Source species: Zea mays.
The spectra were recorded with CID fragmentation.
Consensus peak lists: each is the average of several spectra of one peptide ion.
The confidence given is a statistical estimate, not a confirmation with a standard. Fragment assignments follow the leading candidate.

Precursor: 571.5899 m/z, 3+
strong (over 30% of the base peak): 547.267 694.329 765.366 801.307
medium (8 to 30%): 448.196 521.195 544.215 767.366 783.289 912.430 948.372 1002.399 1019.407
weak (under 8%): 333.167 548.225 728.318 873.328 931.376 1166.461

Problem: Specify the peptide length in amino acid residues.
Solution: 15 residues.

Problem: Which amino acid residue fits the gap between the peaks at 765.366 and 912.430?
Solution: The difference is 147.064, which corresponds to phenylalanine (F), residue mass 147.068.

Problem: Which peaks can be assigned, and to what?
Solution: y3 +ADK at 333.167; y4 +D at 448.196; y5 +V at 547.267; y6 +F at 694.329; y7 +A at 765.366; y8 +F at 912.430; y13 2+ at 728.318; b7 at 801.307; b8 +F at 948.372; b9 +A at 1019.407; b10 +F at 1166.461; b5-H2O at 521.195; b7-H2O at 783.289

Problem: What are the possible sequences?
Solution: EQHGSFDFAFVDADK
Assignment confidence: 0.99

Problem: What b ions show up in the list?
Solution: b7, b8, b9 and b10.

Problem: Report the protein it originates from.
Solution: Caffeoyl-CoA O-methyltransferase 2 (CCOAOMT2, Q9XGD5), residues 169 to 183.

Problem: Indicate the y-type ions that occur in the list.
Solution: y3, y4, y5, y6, y7, y8 and y13.